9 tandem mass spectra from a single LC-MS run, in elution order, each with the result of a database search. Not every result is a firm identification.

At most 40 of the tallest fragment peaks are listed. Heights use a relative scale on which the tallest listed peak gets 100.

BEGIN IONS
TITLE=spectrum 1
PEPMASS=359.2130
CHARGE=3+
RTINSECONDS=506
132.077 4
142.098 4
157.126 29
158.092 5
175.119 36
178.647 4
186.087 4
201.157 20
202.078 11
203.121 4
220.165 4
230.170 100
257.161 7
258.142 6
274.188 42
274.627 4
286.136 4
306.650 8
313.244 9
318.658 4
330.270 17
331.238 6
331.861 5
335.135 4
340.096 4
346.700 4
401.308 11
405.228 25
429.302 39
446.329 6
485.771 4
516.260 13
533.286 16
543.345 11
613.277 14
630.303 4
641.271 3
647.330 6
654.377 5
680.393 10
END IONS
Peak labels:
y1: 175.119
y2: 274.188
y3: 405.228
y4: 533.286
y5: 647.330
b2: 429.302
b3: 543.345
y1-NH3: 158.092
y2-NH3: 257.161
y4-NH3: 516.260
y5-NH3: 630.303
b4-NH3: 654.377
a1: 330.270
a2: 401.308
internal AN: 186.087
cleaved tag: 230.170
Peptide call: K(+229.16)ANQMVR
Conf.: strong

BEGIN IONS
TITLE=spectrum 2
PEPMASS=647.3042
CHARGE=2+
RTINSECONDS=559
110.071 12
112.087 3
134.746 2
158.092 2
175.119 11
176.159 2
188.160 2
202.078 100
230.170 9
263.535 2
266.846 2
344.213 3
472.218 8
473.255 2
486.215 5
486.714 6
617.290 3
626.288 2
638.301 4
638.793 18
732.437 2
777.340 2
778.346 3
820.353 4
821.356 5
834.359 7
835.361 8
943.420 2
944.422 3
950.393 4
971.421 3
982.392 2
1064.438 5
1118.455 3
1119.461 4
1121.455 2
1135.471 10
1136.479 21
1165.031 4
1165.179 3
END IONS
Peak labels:
y1: 175.119
y7: 820.353
b1: 344.213
b2: 473.255
b5: 777.340
b6: 834.359
b7: 971.421
b7++: 486.215
y1-NH3: 158.092
a7: 943.420
imm(H): 110.071
imm(R-NH3): 112.087
cleaved tag: 230.170
b7++ 13C: 486.714
b5 13C: 778.346
y7 13C: 821.356
b6 13C: 835.361
a7 13C: 944.422
Peptide call: (+229.16)-NESC(+57.02)GGHFR as its M+1 isotope
Conf.: very strong

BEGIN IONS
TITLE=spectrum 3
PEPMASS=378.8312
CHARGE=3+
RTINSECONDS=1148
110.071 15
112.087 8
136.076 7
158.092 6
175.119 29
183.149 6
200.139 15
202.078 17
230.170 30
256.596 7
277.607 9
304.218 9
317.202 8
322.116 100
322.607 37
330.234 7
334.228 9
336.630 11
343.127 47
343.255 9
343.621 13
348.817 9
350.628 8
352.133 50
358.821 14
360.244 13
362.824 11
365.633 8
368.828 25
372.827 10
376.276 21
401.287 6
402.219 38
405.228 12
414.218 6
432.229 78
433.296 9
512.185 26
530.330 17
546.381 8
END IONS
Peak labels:
y1: 175.119
y3: 405.228
y5++: 352.133
b1: 317.202
b2: 432.229
y1-NH3: 158.092
y4-H2O++: 277.607
y5-H2O++: 343.127
y5-NH3++: 343.621
b2-H2O: 414.218
parent-H2O+++: 372.827
imm(R-NH3): 112.087
cleaved tag: 230.170
Peptide call: (+229.16)-SDMEVMR with a calcium ion in place of two protons (+37.947 Da); the site is not settled
Conf.: strong

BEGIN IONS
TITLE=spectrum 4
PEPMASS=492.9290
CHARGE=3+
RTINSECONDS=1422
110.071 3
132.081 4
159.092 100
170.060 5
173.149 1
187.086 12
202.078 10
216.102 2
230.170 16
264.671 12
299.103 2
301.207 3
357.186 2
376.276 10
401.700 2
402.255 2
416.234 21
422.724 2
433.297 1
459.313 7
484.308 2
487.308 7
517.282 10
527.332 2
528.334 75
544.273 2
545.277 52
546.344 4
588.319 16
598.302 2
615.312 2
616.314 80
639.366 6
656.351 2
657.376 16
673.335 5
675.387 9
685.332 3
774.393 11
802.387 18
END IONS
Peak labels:
y1: 376.276
y2: 459.313
y3: 546.344
y4: 675.387
b1: 301.207
b2: 416.234
b3: 545.277
b4: 616.314
b5: 802.387
y3-H2O: 528.334
y3-H2O++: 264.671
y4-H2O: 657.376
y5-NH3++: 422.724
b4-H2O: 598.302
a3: 517.282
a4: 588.319
a5: 774.393
imm(W): 159.092
cleaved tag: 230.170
Peptide call: (+229.16)-ADEAWEST(-18.01)K(+229.16)
Conf.: moderate
Lower-ranked matches: (+229.16)-ADEAWES(-18.01)TK(+229.16) (very weak)
The site of the modification is ambiguous.

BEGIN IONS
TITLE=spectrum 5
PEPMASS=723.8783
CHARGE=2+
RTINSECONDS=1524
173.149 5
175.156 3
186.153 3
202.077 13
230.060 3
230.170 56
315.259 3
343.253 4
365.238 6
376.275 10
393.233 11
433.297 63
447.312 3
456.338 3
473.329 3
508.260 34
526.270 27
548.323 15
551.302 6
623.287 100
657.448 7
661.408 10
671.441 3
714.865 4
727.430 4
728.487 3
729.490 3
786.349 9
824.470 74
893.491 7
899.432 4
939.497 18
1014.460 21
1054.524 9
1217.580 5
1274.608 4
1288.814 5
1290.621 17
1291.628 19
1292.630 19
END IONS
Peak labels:
y1: 376.275
y2: 433.297
y3: 548.323
y4: 661.408
y5: 824.470
y6: 939.497
y7: 1054.524
b1: 393.233
b2: 508.260
b3: 623.287
b4: 786.349
b5: 899.432
b6: 1014.460
a1: 365.238
cleaved tag: 230.170
Peptide call: (+229.16)-YDN(+0.98)YIDGK(+229.16)
Conf.: very strong

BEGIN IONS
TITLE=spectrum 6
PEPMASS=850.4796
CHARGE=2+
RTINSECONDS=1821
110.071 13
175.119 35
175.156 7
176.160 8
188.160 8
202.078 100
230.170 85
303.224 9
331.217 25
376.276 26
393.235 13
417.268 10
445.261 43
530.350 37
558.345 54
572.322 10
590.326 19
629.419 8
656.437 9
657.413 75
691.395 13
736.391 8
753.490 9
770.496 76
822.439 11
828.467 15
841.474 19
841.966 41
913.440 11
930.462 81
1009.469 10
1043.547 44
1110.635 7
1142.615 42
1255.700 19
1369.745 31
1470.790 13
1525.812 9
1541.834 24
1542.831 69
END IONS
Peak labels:
y1: 175.119
y5: 590.326
y8: 930.462
y9: 1043.547
y10: 1142.615
y11: 1255.700
y12: 1369.745
b1: 331.217
b2: 445.261
b3: 558.345
b4: 657.413
b5: 770.496
b8: 1110.635
y8-NH3: 913.440
a1: 303.224
a2: 417.268
a3: 530.350
a4: 629.419
parent-H2O++: 841.474
parent-NH3++: 841.966
cleaved tag: 230.170
Peptide call: (+229.16)-TNIVLPNETNSLR
Conf.: very strong

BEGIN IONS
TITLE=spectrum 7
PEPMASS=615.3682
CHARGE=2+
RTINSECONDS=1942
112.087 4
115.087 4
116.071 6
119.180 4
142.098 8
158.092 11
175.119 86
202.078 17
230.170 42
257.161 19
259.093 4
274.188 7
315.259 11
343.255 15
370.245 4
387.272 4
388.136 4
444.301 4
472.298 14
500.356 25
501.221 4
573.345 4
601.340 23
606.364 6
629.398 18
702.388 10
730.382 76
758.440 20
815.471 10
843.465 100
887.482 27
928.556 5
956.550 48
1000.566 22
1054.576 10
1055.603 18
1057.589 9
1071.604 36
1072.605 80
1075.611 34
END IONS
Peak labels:
y1: 175.119
y2: 274.188
y3: 387.272
y4: 500.356
y5: 629.398
y6: 758.440
y7: 887.482
b1: 343.255
b2: 472.298
b3: 601.340
b4: 730.382
b5: 843.465
b6: 956.550
y1-NH3: 158.092
y2-NH3: 257.161
y3-NH3: 370.245
a1: 315.259
a2: 444.301
a3: 573.345
a4: 702.388
a5: 815.471
a6: 928.556
parent-H2O++: 606.364
internal EE: 259.093
internal EEE: 388.136
internal EEEL: 501.221
imm(R-NH3): 112.087
cleaved tag: 230.170
Peptide call: (+229.16)-LEEELIVR
Conf.: very strong

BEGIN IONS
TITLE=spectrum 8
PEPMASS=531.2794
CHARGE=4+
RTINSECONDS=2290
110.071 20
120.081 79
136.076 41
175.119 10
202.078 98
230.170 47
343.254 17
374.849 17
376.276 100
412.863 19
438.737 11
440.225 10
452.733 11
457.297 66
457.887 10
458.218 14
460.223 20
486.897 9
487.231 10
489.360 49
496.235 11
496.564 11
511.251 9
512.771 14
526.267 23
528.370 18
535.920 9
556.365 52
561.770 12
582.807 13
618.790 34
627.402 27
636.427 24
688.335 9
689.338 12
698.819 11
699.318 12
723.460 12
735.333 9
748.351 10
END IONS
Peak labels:
y1: 376.276
y2: 489.360
y3: 636.427
y4: 723.460
y9++: 698.819
y10++: 748.351
b1: 343.254
b2: 457.297
b3: 556.365
b4: 627.402
a3: 528.370
internal YSFL: 511.251
imm(F): 120.081
imm(Y): 136.076
cleaved tag: 230.170
y9++ 13C: 699.318
Peptide call: (+229.16)-LNVAVDQDNYSFLK(+229.16) + a potassium ion in place of a proton (+37.956 Da) (site open)
Conf.: strong

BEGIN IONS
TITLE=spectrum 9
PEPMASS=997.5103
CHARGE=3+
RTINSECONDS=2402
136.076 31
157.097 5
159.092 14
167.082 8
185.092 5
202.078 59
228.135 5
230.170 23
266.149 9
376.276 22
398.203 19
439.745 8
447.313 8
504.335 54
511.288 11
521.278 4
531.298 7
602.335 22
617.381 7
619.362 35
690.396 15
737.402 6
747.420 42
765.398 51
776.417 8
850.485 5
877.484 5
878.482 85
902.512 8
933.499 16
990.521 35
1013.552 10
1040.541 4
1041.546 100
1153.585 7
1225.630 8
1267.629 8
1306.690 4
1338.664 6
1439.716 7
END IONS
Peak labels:
y1: 376.276
y2: 447.313
y3: 504.335
y4: 619.362
y5: 690.396
y6: 747.420
y7: 933.499
y8: 990.521
y9: 1153.585
y10: 1267.629
y11: 1338.664
y12: 1439.716
b3: 531.298
b4: 602.335
b5: 765.398
b6: 878.482
b7: 1041.546
b9: 1225.630
b10-H2O: 1306.690
a5: 737.402
a6: 850.485
a7: 1013.552
internal PS-CO: 157.097
internal PS-H2O: 167.082
internal PS: 185.092
internal NL: 228.135
internal PSVN: 398.203
internal PSVNL: 511.288
imm(Y): 136.076
imm(W): 159.092
cleaved tag: 230.170
Peptide call: (+229.16)-ATEAYLYPSVNLTANYGWGAN(+0.98)GAK(+229.16)
Conf.: very strong

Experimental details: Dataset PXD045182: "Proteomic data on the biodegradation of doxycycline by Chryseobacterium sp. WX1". Material from Chryseobacterium sp. P567 was analysed. The sample: strain: WX1; material: cells; time: 24 h; medium: doxycycline degradation medium. Peptides were generated by digestion with trypsin. The spectra come from Orbitrap Exploris 480, and fragmentation was by HCD.